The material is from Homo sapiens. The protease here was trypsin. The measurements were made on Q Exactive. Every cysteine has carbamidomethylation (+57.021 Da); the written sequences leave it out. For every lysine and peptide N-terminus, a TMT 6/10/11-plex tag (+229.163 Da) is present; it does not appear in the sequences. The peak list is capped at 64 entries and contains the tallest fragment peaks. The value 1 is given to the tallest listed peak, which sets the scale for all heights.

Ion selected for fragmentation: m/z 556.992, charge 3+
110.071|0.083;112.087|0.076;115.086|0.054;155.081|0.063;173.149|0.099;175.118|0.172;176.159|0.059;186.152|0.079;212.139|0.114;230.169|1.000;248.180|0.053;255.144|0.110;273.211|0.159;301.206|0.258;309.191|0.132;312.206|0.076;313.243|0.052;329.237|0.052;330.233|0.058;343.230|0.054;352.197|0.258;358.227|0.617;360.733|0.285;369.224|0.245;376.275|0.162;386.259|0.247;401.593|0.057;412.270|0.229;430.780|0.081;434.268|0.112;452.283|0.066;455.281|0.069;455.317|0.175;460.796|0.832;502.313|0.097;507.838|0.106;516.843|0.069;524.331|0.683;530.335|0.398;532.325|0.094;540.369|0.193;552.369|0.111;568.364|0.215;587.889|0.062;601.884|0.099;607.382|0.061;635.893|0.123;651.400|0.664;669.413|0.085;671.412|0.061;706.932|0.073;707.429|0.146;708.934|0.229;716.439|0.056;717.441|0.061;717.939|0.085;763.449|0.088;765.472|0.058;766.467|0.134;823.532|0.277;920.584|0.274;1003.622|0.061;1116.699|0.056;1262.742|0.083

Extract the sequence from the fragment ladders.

The precursor sits at m/z 556.992 with charge 3+, so the neutral mass is 1667.954 Da.

y series from the C-terminal end, starting value H2O + H+ (19.018):
y1 175.118: +156.100 = R
y3 369.224: +194.106 = maybe P + P
y5 823.532: +454.308 = possibly K(+229.16) + P (order not shown)
y6 920.584: +97.052 = P
Whole peptide (MH+) minus the last y ion: 748.38 = residues not identified by this step

b-ion series, N-terminus onward, starting at 1.007 (a proton):
b1 301.206: +300.199 = A with the terminal +229.16
b2 358.227: +57.021 = G
b3 455.281: +97.054 = P
b4 568.364: +113.083 = L/I

The complement of y 920.584 lies 181.02 from b 568.364: T(+79.97)

From these steps alone: AGPLT[Phospho]P(454.308 Da)(194.106 Da)R. Mass does not tell L from I, so L stands for either.

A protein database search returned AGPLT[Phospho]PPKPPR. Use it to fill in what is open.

Gap 454.308 -> PK[TMT6plex] (454.311)
Gap 194.106 -> PP (194.106)
Total: 1667.953 Da calculated, 1667.954 Da from the precursor.

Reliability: 99%
Labelled peaks: 175.118 (y1) | 369.224 (y3) | 823.532 (y5) | 412.270 (y5(2+)) | 920.584 (y6) | 460.796 (y6(2+)) | 301.206 (b1) | 358.227 (b2) | 455.281 (b3) | 568.364 (b4) | 255.144 (y2-NH3) | 352.197 (y3-NH3) | 452.283 (y6-NH3(2+)) | 1003.622 (y7-H3PO4) | 502.313 (y7-H3PO4(2+)) | 1116.699 (y8-H3PO4) | 607.382 (y9-H3PO4(2+)) | 635.893 (y10-H3PO4(2+)) | 651.400 (b5-H3PO4) | 601.884 (b8-H3PO4(2+)) | 273.211 (a1) | 330.233 (a2) | 540.369 (a4) | 524.331 (prec-H3PO4(3+)) | 155.081 (int. GP) | 455.317 (int. PK) | 552.369 (int. PPK) | 112.087 (imm R-NH3) | 230.169 (whole tag)